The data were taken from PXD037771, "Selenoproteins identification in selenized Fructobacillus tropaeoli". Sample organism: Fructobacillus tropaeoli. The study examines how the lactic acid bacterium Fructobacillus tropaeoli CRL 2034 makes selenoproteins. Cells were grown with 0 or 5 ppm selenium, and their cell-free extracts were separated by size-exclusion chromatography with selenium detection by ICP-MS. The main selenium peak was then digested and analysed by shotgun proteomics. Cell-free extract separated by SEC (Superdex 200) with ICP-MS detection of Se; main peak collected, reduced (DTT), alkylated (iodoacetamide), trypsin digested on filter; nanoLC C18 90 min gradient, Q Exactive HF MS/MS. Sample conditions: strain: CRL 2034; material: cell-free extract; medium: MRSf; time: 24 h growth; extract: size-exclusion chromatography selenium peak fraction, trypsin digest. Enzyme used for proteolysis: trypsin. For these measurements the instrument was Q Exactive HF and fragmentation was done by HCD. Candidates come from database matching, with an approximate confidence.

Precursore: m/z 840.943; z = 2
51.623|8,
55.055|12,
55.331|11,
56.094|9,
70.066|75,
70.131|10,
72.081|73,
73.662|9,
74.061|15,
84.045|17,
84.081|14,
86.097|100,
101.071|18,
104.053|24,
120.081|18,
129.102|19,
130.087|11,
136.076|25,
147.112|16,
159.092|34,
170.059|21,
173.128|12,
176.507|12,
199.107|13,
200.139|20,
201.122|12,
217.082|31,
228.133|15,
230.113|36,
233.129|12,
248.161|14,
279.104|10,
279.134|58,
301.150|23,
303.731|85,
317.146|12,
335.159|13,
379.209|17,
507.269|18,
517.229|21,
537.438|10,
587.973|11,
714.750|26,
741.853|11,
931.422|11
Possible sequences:
* TDTQALFGIVQGAGFR (0.85)
Modified residues: none
Calculated mass: 1679.8631 Da
Matched intensity: 34%
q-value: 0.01
From protein: Queuine tRNA-ribosyltransferase (tgt, A0A3F3H0S3)
Residues: 185-200
Residues the ladder does not order: T1-D2, T3-A5, L6-Q11, G12-A13, G14-R16
Peak assignments: 86.097: immonium L/I, 72.081: immonium V, 217.082: b_2, 301.150: TQA internal, 517.229: b_5, 101.071: immonium Q, 507.269: y_5, 120.081: immonium F, 379.209: y_3, 84.045: immonium Q-NH3, 74.061: a_1